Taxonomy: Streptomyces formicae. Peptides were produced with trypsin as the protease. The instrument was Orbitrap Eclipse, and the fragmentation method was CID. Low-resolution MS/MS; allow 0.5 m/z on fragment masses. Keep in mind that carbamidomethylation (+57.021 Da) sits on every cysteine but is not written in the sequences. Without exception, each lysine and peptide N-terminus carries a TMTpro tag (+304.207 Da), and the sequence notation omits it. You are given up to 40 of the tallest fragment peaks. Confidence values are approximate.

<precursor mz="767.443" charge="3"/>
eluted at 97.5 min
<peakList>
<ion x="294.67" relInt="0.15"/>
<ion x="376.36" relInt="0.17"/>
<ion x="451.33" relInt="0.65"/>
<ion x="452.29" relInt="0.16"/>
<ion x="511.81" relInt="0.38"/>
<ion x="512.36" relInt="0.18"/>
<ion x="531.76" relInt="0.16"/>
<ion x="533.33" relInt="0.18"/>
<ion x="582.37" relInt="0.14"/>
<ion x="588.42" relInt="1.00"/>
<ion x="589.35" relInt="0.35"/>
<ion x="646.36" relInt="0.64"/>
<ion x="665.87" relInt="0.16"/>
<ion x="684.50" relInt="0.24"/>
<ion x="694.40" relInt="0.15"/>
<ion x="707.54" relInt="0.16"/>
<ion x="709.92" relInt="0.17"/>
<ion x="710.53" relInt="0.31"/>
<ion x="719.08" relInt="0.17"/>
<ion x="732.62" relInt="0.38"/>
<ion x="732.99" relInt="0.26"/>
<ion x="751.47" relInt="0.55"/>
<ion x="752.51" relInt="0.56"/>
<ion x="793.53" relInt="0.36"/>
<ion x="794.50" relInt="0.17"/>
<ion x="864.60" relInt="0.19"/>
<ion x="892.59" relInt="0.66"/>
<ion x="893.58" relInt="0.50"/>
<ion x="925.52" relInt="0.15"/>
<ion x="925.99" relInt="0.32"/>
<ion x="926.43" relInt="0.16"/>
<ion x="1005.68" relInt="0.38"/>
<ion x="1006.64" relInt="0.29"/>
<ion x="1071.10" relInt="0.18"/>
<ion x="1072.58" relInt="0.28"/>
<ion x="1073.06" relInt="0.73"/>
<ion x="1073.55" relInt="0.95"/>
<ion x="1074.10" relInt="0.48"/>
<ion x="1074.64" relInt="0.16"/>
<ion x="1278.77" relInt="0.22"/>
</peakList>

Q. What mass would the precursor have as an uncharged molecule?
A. Using (m/z − 1.00728) × 3, the mass is 2299.307 Da.

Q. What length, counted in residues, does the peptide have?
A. Its length is 15 residues.

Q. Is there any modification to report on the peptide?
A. No modifications to list.

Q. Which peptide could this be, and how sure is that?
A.
1) LDLFVIGTDSALYHK | confident

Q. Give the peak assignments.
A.
451.33: y1
588.42: y2
294.67: y2++
751.47: y3
376.36: y3++
864.60: y4
511.81: y6++
533.33: b2
646.36: b3
793.53: b4
892.59: b5
1005.68: b6
531.76: b7++
582.37: b8++
1278.77: b9
719.08: b11++
925.99: b14++
709.92: b11-H2O++
452.29: y1 isotope
589.35: y2 isotope
794.50: b4 isotope
1006.64: b6 isotope